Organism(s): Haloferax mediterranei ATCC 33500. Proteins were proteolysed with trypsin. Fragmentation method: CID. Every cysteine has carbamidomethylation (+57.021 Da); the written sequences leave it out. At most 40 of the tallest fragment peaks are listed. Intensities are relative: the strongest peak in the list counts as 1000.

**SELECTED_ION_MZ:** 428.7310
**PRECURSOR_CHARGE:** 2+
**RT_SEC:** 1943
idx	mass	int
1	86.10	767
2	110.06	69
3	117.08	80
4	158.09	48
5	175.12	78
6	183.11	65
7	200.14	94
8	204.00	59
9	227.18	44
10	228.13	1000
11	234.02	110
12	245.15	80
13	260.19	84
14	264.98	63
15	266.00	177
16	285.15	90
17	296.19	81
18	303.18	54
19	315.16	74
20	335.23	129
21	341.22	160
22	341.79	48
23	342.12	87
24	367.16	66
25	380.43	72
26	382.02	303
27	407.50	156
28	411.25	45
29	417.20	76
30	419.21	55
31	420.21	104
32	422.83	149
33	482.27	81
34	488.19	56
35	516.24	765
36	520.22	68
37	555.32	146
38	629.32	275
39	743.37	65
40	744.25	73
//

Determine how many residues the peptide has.
7 residues.

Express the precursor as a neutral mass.
(m/z − 1.00728) × 2 = 855.447 Da.

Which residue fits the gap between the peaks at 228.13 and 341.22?
A gap of 113.09 fits leucine or isoleucine (L/I), residue mass 113.08.

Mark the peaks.
y1 +R (175.12), y4 +PED (516.24), y5 +I (629.32), y5(2+) (315.16), y6 +N (743.37), b2 +LN (228.13), b3 +I (341.22), y1-NH3 (158.09), a2 (200.14), precursor-NH3(2+) (420.21), immonium L/I (86.10)

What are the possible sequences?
{"LNIPEDR": "fairly high"}

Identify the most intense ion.
The ion b2 gives the peak at m/z 228.13; it corresponds to the first 2 residues (LN), charge 1+.

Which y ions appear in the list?
y1, y4, y5 and y6.

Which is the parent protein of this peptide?
Serine protein kinase (prkA, I3R8E9), residues 587 to 593.

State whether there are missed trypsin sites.
No, none.